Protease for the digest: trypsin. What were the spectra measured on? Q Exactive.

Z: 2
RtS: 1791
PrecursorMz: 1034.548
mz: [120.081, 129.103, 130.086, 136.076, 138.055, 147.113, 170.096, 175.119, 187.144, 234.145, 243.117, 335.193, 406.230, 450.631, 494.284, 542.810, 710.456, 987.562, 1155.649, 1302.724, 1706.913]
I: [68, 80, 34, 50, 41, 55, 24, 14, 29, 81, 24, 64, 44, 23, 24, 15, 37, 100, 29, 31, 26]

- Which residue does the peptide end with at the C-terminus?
  K = lysine.

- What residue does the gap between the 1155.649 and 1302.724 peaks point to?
  The spacing of 147.075 matches phenylalanine (F), whose residue mass is 147.068.

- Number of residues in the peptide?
  The peptide is 18 residues long.

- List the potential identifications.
  VRVELLYNPAFC[+57.0215]SLATSK
Conf.: very high, 99%

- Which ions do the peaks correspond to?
  y1+: 147.113
y2+: 234.145
y3+: 335.193
y4+: 406.230
b6+: 710.456
b8+: 987.562
b9++: 542.810
b10+: 1155.649
b11+: 1302.724
y1-H2O+: 129.103
y1-NH3+: 130.086
immonium F: 120.081
immonium Y: 136.076